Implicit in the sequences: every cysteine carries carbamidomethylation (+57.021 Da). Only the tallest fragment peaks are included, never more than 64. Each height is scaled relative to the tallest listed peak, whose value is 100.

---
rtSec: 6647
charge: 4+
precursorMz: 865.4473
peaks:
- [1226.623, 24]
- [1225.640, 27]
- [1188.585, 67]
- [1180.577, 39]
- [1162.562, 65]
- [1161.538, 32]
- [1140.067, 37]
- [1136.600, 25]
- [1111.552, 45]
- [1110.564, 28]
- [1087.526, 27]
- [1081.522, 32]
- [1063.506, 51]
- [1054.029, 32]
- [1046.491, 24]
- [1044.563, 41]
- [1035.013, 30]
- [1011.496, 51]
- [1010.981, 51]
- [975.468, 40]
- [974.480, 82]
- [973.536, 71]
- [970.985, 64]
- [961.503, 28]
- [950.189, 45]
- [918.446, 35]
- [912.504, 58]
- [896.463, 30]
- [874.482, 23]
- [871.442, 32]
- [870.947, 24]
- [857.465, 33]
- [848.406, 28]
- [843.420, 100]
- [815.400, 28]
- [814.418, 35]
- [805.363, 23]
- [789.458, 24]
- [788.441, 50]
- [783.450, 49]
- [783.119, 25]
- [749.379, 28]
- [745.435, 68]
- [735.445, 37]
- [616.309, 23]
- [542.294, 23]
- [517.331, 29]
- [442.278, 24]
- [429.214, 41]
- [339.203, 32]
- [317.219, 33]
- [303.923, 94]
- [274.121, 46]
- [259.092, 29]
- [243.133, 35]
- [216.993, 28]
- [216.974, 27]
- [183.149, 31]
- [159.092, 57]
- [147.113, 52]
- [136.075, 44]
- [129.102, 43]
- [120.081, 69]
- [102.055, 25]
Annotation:
147.11  y1 +K
1225.64  y12
870.95  y17^2
970.99  y19^2 +AE
1035.01  y20^2 +Q
1140.07  y22^2 +PL
1110.56  y31^3
259.09  b2 +EE
1081.52  b9
1180.58  b10 +V
129.10  y1-H2O
1063.51  b9-H2O
1162.56  b10-H2O
102.06  a1
339.20  int PLQ
120.08  F immonium
871.44  y17^2+i
Candidate: EEITTQHLEVPLQAEIMEAADSSFGSSGLLKK
How sure: probable, 90%
Other contenders: n/a
Matched intensity: 26%
Bonds covered: 9 of 31
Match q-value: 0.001
Organism: Mus musculus
Precursor neutral mass: 3457.760 Da

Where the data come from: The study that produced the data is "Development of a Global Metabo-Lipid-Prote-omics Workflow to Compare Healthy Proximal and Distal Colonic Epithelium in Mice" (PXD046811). Sample species: Mus musculus. Sample details: genotype: wild type; health: healthy. The proteins were cleaved with trypsin. These are HCD spectra acquired on Q Exactive HF-X.